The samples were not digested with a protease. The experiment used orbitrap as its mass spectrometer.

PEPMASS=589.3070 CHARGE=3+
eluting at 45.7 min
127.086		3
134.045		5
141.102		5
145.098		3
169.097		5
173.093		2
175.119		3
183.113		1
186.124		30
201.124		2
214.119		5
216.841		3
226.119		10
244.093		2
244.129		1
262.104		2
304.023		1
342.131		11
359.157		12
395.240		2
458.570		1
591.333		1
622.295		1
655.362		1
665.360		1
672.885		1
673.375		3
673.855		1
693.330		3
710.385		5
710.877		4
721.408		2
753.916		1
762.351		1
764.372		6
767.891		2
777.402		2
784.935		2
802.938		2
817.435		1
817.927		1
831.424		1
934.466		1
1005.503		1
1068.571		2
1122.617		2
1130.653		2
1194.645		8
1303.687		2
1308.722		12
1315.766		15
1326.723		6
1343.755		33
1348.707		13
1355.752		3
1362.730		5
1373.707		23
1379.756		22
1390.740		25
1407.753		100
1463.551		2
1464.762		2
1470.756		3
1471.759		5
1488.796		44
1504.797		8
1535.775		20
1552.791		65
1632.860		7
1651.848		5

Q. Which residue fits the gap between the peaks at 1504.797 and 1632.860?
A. Observed difference: 128.063. Matching residue: glutamine (Q). Residue mass: 128.059.

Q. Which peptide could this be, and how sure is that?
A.
1. NVARPM[Oxidation]VQRLPEPQD, highly likely

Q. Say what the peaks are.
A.
mz,ion
134.045,y1
262.104,y2
359.157,y3
1552.791,y13
1651.848,y14
214.119,b2
1068.571,b9
591.333,b10(2+)
1407.753,b12
1504.797,b13
1632.860,b14
244.093,y2-H2O
342.131,y3-NH3
1488.796,y13-CH4SO
1535.775,y13-NH3
767.891,y13-H2O(2+)
817.435,y14-H2O(2+)
817.927,y14-NH3(2+)
1343.755,b12-CH4SO
1390.740,b12-NH3
186.124,a2
1379.756,a12
226.119,internal PQ

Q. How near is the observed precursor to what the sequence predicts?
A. From the calculated m/z, 589.3053, an error of +2.9 ppm follows.

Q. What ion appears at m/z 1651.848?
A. The ion at m/z 1651.848 is y14, corresponding to the last 14 residues (VARPMVQRLPEPQD), charge 1+.